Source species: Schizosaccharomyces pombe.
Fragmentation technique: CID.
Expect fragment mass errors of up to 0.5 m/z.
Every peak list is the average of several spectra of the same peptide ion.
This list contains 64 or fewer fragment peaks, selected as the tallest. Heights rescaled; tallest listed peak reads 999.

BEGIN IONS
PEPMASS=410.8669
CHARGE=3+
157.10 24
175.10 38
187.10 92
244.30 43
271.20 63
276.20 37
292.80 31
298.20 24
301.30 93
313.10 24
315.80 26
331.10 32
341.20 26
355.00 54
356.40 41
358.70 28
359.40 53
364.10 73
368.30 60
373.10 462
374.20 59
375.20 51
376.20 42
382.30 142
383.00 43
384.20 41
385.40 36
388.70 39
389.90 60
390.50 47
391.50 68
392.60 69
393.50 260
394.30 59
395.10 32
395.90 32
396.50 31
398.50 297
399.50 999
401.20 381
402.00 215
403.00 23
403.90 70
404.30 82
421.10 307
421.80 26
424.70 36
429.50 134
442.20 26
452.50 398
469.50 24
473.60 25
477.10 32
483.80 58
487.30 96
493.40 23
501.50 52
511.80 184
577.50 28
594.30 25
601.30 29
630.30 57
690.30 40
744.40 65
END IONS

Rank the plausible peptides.
LHDTYNNPTR [0.99]

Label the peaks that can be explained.
* 373.10 = y3
* 421.10 = b7-H2O^2 or b7-NH3^2
* 429.50 = b7^2
* 487.30 = y4
* 301.30 = y5^2
* 187.10 = y3^2
* 744.40 = b6
* 374.20 = y3 isotope
* 630.30 = b5
* 175.10 = y1
* 276.20 = y2
* 601.30 = y5

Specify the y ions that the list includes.
y1, y2, y3, y4 and y5.

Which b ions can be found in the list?
b5, b6 and b7.

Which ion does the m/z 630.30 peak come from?
The m/z 630.30 peak is b5, meaning the first 5 residues (LHDTY), charge 1+.

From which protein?
Protein AF-9 homolog (yaf9, Q10319), residues 64 to 73.